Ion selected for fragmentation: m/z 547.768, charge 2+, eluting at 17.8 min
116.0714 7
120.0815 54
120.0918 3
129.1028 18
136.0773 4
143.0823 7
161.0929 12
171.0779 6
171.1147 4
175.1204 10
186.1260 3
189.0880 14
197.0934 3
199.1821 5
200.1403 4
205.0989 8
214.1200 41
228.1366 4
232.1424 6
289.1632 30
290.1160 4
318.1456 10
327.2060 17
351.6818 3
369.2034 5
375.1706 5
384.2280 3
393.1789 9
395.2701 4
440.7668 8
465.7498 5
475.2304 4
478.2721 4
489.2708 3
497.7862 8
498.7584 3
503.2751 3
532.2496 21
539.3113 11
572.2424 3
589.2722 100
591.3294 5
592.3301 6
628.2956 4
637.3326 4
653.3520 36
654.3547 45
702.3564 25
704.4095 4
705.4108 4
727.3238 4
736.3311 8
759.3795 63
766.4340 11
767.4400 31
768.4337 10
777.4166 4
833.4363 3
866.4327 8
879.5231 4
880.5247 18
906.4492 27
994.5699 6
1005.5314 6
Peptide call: STFGLGGADNR
Confidence: 99%
Runners-up: n/a
Mods: none; Share of listed intensity explained: 50%; Backbone bonds with an ion: 8 of 10; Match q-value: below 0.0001; From protein: DEAD-box ATP-dependent RNA helicase RhpA (C3Y92_01245, A0A4P6HG71); Measured neutral mass: 1093.521 Da; Order taken from the database: S1-T2, A8-D9
Fragment assignments:
116.0714 7 n/a
120.0815 54 Imm-F
120.0918 3 n/a
129.1028 18 n/a
136.0773 4 n/a
143.0823 7 n/a
161.0929 12 a2
171.0779 6 b2-H2O
171.1147 4 internal GL
175.1204 10 y1
186.1260 3 n/a
189.0880 14 b2
197.0934 3 n/a
199.1821 5 n/a
200.1403 4 n/a
205.0989 8 internal FG
214.1200 41 n/a
228.1366 4 internal GLG
232.1424 6 n/a
289.1632 30 y2
290.1160 4 n/a
318.1456 10 b3-H2O
327.2060 17 n/a
351.6818 3 y7^2
369.2034 5 n/a
375.1706 5 b4-H2O
384.2280 3 n/a
393.1789 9 b4
395.2701 4 n/a
440.7668 8 n/a
465.7498 5 n/a
475.2304 4 y4
478.2721 4 n/a
489.2708 3 n/a
497.7862 8 n/a
498.7584 3 n/a
503.2751 3 n/a
532.2496 21 y5
539.3113 11 n/a
572.2424 3 y6-NH3
589.2722 100 y6
591.3294 5 n/a
592.3301 6 n/a
628.2956 4 n/a
637.3326 4 n/a
653.3520 36 n/a
654.3547 45 n/a
702.3564 25 y7
704.4095 4 n/a
705.4108 4 n/a
727.3238 4 n/a
736.3311 8 n/a
759.3795 63 y8
766.4340 11 n/a
767.4400 31 n/a
768.4337 10 n/a
777.4166 4 n/a
833.4363 3 n/a
866.4327 8 n/a
879.5231 4 n/a
880.5247 18 n/a
906.4492 27 y9
994.5699 6 n/a
1005.5314 6 n/a
Apparently also in the isolation window: VNLINGLHGR, 2+, precursor 546.82. Ions: 214.1200: b2 | 232.1424: y2 | 327.2060: b3 | 369.2034: y3 | 539.3113: y5 | 653.3520: y6 | 766.4340: y7 | 879.5231: y8

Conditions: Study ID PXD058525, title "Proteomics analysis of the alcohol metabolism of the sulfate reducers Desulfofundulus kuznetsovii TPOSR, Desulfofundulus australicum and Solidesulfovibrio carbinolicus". The digest was prepared with trypsin. Instrument and fragmentation method: Orbitrap Exploris 480, HCD.